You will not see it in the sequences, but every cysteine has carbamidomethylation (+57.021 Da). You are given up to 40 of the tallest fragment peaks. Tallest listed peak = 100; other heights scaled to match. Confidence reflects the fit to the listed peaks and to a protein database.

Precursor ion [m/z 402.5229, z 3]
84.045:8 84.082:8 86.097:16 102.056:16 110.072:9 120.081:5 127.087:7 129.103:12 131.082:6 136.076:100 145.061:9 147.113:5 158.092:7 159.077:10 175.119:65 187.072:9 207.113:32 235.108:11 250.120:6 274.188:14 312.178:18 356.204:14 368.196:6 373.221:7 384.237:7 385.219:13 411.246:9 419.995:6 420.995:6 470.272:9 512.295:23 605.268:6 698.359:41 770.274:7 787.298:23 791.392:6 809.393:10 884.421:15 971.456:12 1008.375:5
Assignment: YASGEGETVHR 99%
Chemical formula: C50H76N16O19
Error: -0.3 ppm
Bond coverage: 7 of 10
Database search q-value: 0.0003
Measured neutral mass: 1204.547 Da
Matched peaks:
84.045 8 imm(E-H2O)
84.082 8 ?
86.097 16 ?
102.056 16 imm(E)
110.072 9 imm(H)
120.081 5 ?
127.087 7 ?
129.103 12 ?
131.082 6 internal AS-CO
136.076 100 imm(Y)
145.061 9 internal SG
147.113 5 ?
158.092 7 y1-NH3+
159.077 10 internal AS
175.119 65 y1+
187.072 9 internal GE
207.113 32 a2+
235.108 11 b2+
250.120 6 ?
274.188 14 ?
312.178 18 y2+
356.204 14 ?
368.196 6 ?
373.221 7 ?
384.237 7 ?
385.219 13 ?
411.246 9 y3+
419.995 6 ?
420.995 6 ?
470.272 9 ?
512.295 23 y4+
605.268 6 ?
698.359 41 y6+
770.274 7 ?
787.298 23 ?
791.392 6 ?
809.393 10 y7-H2O+
884.421 15 y8+
971.456 12 y9+
1008.375 5 ?

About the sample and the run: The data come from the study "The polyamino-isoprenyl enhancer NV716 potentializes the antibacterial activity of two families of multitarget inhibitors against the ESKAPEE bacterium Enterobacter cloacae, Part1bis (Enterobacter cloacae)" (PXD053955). Taxon: Enterobacter cloacae. Experimental condition: strain: ATCC 23355; material: cell lysate; extract: streptavidin enrichment of click-labelled proteins. The digestion used trypsin. The measurements were made on Q Exactive Plus. The peak lists were processed by MaxQuant, which moves fragments of known charge to their 1+ m/z.